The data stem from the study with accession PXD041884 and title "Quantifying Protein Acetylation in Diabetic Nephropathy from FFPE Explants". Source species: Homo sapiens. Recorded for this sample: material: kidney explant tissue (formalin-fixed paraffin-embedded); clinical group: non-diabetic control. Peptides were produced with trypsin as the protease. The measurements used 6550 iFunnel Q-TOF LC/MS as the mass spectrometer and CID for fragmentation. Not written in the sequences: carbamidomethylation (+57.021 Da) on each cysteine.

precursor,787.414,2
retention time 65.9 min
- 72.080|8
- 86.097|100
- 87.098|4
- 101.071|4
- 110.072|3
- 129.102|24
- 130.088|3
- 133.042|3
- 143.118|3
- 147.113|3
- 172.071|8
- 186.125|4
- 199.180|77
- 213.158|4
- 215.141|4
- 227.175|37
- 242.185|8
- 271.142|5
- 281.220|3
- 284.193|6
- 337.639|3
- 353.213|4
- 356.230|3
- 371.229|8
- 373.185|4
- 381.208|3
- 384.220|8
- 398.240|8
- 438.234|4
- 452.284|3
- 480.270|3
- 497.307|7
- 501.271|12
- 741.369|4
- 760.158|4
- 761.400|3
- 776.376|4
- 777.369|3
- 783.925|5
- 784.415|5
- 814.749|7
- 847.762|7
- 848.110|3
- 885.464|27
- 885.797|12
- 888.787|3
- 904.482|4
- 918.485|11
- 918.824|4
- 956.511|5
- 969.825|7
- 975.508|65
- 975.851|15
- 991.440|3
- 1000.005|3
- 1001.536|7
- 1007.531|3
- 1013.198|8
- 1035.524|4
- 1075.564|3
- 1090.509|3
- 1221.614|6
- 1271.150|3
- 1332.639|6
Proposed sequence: unknown